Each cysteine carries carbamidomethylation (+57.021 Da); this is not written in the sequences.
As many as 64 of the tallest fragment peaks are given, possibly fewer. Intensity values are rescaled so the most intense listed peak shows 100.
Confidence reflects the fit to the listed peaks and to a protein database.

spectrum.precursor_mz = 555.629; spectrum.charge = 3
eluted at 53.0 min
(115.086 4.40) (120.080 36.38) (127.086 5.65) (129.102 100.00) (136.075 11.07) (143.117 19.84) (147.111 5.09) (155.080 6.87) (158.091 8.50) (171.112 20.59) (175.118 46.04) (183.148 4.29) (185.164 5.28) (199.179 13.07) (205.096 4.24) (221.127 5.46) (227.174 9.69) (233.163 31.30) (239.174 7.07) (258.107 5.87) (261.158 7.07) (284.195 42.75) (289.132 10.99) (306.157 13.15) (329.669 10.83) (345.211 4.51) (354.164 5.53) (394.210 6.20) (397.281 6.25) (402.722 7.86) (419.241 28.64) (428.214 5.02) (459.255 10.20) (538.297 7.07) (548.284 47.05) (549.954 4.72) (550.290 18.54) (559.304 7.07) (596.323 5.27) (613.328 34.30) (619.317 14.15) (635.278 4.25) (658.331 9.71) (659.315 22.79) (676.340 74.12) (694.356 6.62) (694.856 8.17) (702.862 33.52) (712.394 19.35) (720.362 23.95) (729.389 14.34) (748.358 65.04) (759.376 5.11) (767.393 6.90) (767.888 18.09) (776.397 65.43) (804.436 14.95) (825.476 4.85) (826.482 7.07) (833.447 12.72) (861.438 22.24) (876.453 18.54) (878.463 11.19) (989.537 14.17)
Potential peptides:
1) IFSRDELKQELMR, almost certain
Mods: none | Bonds covered: 10 of 12 | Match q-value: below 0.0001 | Protein's organism: Nitrospira moscoviensis | Neutral mass: 1663.865 Da | Residues the ladder does not order: S3-D5
Assignments:
(115.086 4.40) [?] (120.080 36.38) [F immonium] (127.086 5.65) [?] (129.102 100.00) [?] (136.075 11.07) [?] (143.117 19.84) [?] (147.111 5.09) [?] (155.080 6.87) [?] (158.091 8.50) [y1-NH3+] (171.112 20.59) [?] (175.118 46.04) [y1+] (183.148 4.29) [?] (185.164 5.28) [?] (199.179 13.07) [?] (205.096 4.24) [?] (221.127 5.46) [?] (227.174 9.69) [?] (233.163 31.30) [a2+] (239.174 7.07) [?] (258.107 5.87) [internal QE] (261.158 7.07) [b2+] (284.195 42.75) [?] (289.132 10.99) [y2-NH3+] (306.157 13.15) [y2+] (329.669 10.83) [y5-H2O++] (345.211 4.51) [?] (354.164 5.53) [?] (394.210 6.20) [y6-NH3++] (397.281 6.25) [?] (402.722 7.86) [y6++] (419.241 28.64) [y3+] (428.214 5.02) [?] (459.255 10.20) [?] (538.297 7.07) [?] (548.284 47.05) [y4+] (549.954 4.72) [precursor-NH3+++] (550.290 18.54) [b9-H2O++] (559.304 7.07) [b9++] (596.323 5.27) [?] (613.328 34.30) [?] (619.317 14.15) [b5+] (635.278 4.25) [?] (658.331 9.71) [y5-H2O+] (659.315 22.79) [y5-NH3+] (676.340 74.12) [y5+] (694.356 6.62) [y11-NH3++] (694.856 8.17) [y11-NH3++ M+1] (702.862 33.52) [y11++] (712.394 19.35) [?] (720.362 23.95) [a6+] (729.389 14.34) [?] (748.358 65.04) [b6+] (759.376 5.11) [?] (767.393 6.90) [y12-H2O++] (767.888 18.09) [y12-NH3++] (776.397 65.43) [y12++] (804.436 14.95) [y6+] (825.476 4.85) [?] (826.482 7.07) [?] (833.447 12.72) [a7+] (861.438 22.24) [b7+] (876.453 18.54) [?] (878.463 11.19) [?] (989.537 14.17) [b8+]
Probable co-eluting peptide: GILLVGPPGTGK, 2+, precursor 554.84. Ions: 147.111: y1+ | 171.112: b2+ | 284.195: b3+ | 397.281: b4+ | 459.255: y5+ | 613.328: y7+ | 712.394: y8+ | 825.476: y9+

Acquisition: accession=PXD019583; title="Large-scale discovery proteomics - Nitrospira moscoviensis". Sample organism: Nitrospira moscoviensis. Sample details: run type: fraction series; strain: M-1; genome: NZ_CP011801.1; material: cells; medium: NOB mineral salts medium with nitrite; setting: membrane bioreactor, steady state; extract: soluble protein fraction, high pH reversed-phase fractionated; fraction: high pH fraction 6. Enzymatic digestion was performed using trypsin. The peptides were measured on Q Exactive.